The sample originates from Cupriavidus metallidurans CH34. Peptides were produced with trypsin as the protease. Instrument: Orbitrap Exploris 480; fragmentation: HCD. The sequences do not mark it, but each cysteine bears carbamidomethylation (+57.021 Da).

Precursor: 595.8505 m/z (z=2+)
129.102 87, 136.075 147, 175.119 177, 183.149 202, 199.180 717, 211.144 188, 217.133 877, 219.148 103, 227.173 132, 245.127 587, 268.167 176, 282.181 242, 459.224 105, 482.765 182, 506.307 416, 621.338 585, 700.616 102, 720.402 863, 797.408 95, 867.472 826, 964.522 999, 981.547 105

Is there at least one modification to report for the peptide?
No, none to report.

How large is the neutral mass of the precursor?
Using (m/z − 1.00728) × 2, the mass is 1189.686 Da.

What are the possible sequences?
LIPFVDAFLR (confident)

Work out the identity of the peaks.
y1 = 175.12 | internal-IP-CO = 183.15 | a2 = 199.18 | internal-IP = 211.14 | internal-PF-CO = 217.13 | b2 = 227.17 | internal-PF = 245.13 | internal-PFVD = 459.22 | y8++ = 482.77 | y4 = 506.31 | y5 = 621.34 | y6 = 720.40 | y7 = 867.47 | y8 = 964.52

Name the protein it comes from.
Ribosome maturation factor RimM (rimM, Q1LQE1), residues 194 to 203.

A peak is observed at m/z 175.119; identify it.
m/z 175.119 is y1: the last residue (R), charge 1+.

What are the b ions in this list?
b2.

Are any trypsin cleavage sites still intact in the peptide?
No site was missed.